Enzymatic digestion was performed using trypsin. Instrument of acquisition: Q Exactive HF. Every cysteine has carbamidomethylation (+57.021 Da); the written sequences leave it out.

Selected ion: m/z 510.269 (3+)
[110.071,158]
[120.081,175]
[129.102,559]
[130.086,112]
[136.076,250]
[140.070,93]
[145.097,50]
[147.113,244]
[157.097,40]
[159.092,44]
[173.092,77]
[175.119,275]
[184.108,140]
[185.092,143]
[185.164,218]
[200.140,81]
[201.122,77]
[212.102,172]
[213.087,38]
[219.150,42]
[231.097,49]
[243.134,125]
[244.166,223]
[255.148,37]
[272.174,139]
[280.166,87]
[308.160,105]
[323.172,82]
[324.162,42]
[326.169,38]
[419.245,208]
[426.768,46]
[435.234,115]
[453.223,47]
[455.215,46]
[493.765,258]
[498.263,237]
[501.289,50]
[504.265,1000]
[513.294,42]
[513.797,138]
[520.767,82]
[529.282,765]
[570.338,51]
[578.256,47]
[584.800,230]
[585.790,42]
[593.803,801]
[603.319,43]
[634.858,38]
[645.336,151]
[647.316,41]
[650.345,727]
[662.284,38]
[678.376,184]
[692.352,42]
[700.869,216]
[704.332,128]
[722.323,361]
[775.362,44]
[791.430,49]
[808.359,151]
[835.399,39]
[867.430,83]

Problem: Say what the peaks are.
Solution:
| m/z | ion |
|---|---|
| 175.119 | y(1)+ |
| 419.245 | y(3)+ |
| 645.336 | y(5)+ |
| 323.172 | y(5)++ |
| 493.765 | y(8)++ |
| 529.282 | y(9)++ |
| 593.803 | y(10)++ |
| 650.345 | y(11)++ |
| 700.869 | y(12)++ |
| 520.767 | y(9)-NH3++ |
| 584.800 | y(10)-H2O++ |
| 692.352 | y(12)-NH3++ |
| 212.102 | b(2)-H2O+ |
| 213.087 | b(2)-NH3+ |
| 326.169 | b(3)-NH3+ |
| 455.215 | b(4)-NH3+ |
| 867.430 | b(8)-NH3+ |
| 603.319 | b(11)-H2O++ |
| 504.265 | parent-H2O+++ |
| 243.134 | internal-LE |

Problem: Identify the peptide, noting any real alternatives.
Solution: QTLEAARNPEIMR
Confidence in the match: very high, 98%

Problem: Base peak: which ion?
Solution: Peak m/z 504.265 -> parent-H2O+++: the whole peptide after loss of water.

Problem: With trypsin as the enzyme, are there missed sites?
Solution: 1; cleavage was missed after R7.